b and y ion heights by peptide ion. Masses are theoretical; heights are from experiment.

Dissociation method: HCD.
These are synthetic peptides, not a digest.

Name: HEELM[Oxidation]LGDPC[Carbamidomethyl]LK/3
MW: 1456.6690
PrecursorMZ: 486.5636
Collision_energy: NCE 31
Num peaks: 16
147.1128 26 y1
255.1214 10 b4++
260.1969 11 y2
267.1088 9 b2
328.6391 30 b5++
385.1811 4 b6++
396.1514 18 b3
401.7100 13 y7++
471.2053 3 b8++
509.2354 100 b4
517.2803 1 y4
656.2708 43 b5
660.8123 16 y11++
689.3287 16 y6
802.4128 4 y7
941.4033 2 b8

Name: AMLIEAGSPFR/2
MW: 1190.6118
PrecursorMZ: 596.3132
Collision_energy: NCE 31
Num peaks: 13
175.1190 57 y1
203.0849 100 b2
316.1689 47 b3
419.2401 16 y3
429.2530 7 b4
506.2722 6 y4
560.7946 2 y10++
563.2936 34 y5
629.3327 13 b6
634.3307 63 y6
763.3734 98 y7
876.4574 56 y8
989.5414 26 y9

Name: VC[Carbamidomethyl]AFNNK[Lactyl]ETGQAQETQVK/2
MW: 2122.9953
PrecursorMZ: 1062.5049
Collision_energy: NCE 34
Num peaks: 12
147.1128 24 y1
374.2398 19 y3
475.2875 51 y4
604.3301 43 y5
732.3887 23 y6
803.4258 51 y7
988.5058 100 y9
1089.5535 84 y10
1218.5961 85 y11
1418.7122 36 y12
1532.7551 35 y13
1646.7980 27 y14

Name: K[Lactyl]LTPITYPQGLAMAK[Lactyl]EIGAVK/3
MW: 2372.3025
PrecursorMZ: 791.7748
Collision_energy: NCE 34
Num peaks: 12
147.1128 69 y1
314.2074 74 b2
374.2398 56 y4
415.2551 76 b3
586.3215 46 b10++
625.3920 38 b5
726.4396 38 b6
816.4825 73 y7
887.5197 81 y8
889.5029 55 b7
1018.5601 87 y9
1089.5973 100 y10

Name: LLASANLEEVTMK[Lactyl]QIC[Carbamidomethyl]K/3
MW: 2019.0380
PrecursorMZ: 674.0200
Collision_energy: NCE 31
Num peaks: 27
147.1128 76 y1
227.1754 100 b2
274.6467 4 y4++
298.2125 19 b3
307.1435 2 y2
385.2445 59 b4
420.2275 1 y3
456.2816 8 b5
490.7488 9 y7++
570.3246 25 b6
683.4086 28 b7
736.8869 3 b13++
748.4022 1 y5
800.9162 3 b14++
812.4512 16 b8
857.4582 3 b15++
861.9237 2 y14++
879.4427 1 y6
941.4938 25 b9
953.9843 3 y16++
980.4904 13 y7
1040.5623 8 b10
1079.5587 2 y8
1141.6100 1 b11
1208.6013 1 y9
1472.7665 1 b13
1600.8251 1 b14

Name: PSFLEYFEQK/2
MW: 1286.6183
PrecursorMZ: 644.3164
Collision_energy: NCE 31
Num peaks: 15
147.1128 98 y1
185.0921 100 b2
275.1714 32 y2
332.1605 34 b3
404.2140 11 y3
445.2445 15 b4
551.2824 8 y4
574.2871 14 b5
714.3457 34 y5
843.3883 66 y6
884.4189 8 b7
956.4724 18 y7
1013.4615 12 b8
1103.5408 45 y8
1190.5729 45 y9

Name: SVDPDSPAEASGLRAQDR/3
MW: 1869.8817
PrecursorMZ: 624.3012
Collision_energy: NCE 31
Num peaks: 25
175.1190 43 y1
187.1077 40 b2
245.1244 1 y4++
290.1459 4 y2
302.1347 26 b3
323.1750 3 y5++
408.2278 2 y7++
451.7438 1 y8++
487.2623 7 y9++
489.2416 7 y4
551.7836 5 y10++
587.3022 16 y11++
601.2464 4 b6
635.8286 66 y12++
679.3445 90 y13++
736.8580 12 y14++
785.3844 100 y15++
815.4482 2 y7
842.8979 38 y16++
892.4321 2 y17++
902.4802 1 y8
969.4160 2 b10
973.5174 5 y9
1270.6498 1 y12
1472.7089 2 y14

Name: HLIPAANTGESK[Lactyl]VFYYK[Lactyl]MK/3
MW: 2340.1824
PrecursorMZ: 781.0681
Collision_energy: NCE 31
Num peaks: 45
147.1128 30 y1
231.1472 1 b4++
251.1503 41 b2
266.6657 1 b5++
278.1533 25 y2
302.1843 6 b6++
359.2057 7 b7++
364.2343 61 b3
402.7017 1 y5++
409.7296 9 b8++
461.2871 1 b4
478.2694 48 y3
502.7616 3 b10++
525.7701 1 y7++
532.3242 22 b5
546.2776 6 b11++
603.3613 27 b6
625.8281 1 y8++
641.3327 60 y4
646.3357 3 b12++
669.3441 2 y9++
695.8699 5 b13++
717.4042 26 b7
762.3762 5 y11++
769.4041 1 b14++
804.3961 47 y5
812.9000 1 y12++
818.4519 13 b8
875.4734 10 b9
905.4400 1 y14++
932.4674 2 b16++
951.4645 100 y6
989.4850 4 y16++
1004.5160 27 b10
1032.5255 6 b17++
1050.5328 54 y7
1091.5480 24 b11
1102.5690 4 y18++
1250.6489 10 y8
1291.6641 16 b12
1337.6810 14 y9
1390.7325 6 b13
1466.7236 2 y10
1523.7450 2 y11
1624.7927 1 y12

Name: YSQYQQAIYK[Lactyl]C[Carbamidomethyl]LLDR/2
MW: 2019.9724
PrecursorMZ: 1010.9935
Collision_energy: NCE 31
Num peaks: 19
175.1190 75 y1
251.1026 18 b2
290.1459 37 y2
379.1612 100 b3
403.2299 42 y3
516.3140 31 y4
542.2245 43 b4
670.2831 25 b5
673.3248 6 b10++
676.3447 7 y5
676.3556 2 y10++
798.3417 22 b6
869.3788 32 b7
923.9376 2 b14++
982.4629 12 b8
1145.5262 1 b9
1223.6453 1 y9
1351.7039 3 y10
1479.7625 1 y11